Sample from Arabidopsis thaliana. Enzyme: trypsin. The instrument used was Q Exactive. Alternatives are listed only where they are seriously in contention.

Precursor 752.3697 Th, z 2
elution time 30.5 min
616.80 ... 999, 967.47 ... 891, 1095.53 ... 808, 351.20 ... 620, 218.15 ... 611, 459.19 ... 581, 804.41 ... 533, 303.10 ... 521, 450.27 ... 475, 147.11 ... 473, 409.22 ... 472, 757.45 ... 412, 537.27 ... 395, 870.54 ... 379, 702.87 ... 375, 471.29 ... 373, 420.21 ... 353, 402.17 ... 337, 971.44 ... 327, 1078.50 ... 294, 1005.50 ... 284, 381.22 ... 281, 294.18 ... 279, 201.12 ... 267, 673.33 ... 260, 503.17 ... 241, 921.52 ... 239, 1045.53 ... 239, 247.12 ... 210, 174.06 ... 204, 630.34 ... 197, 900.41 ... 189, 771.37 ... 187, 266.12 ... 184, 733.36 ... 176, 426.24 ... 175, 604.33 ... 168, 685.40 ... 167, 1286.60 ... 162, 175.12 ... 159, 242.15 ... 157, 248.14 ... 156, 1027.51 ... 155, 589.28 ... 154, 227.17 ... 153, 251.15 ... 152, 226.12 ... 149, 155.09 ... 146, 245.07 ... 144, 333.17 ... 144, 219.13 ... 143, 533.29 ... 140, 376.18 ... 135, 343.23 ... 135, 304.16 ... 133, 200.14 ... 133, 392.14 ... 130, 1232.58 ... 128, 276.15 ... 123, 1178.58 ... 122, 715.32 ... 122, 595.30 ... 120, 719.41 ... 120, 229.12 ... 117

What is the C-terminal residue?
It is lysine (K).

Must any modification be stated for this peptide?
No modifications to list.

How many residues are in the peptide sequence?
Residue count: 14.

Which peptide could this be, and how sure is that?
ASLHQYAEALSDAK (prob. 0.90)

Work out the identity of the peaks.
147.11 -> y1 | 200.14 -> y2-H2O | 201.12 -> y2-NH3 | 218.15 -> y2 | 251.15 -> internal LH | 266.12 -> internal HQ | 333.17 -> y3 | 381.22 -> a4 | 409.22 -> b4 | 420.21 -> y4 | 533.29 -> y5 | 537.27 -> b5 | 604.33 -> y6 | 616.80 -> y11^2 | 733.36 -> y7 | 771.37 -> b7 | 804.41 -> y8 | 900.41 -> b8 | 967.47 -> y9 | 1078.50 -> y10-NH3 | 1095.53 -> y10 | 1232.58 -> y11 | 1286.60 -> b12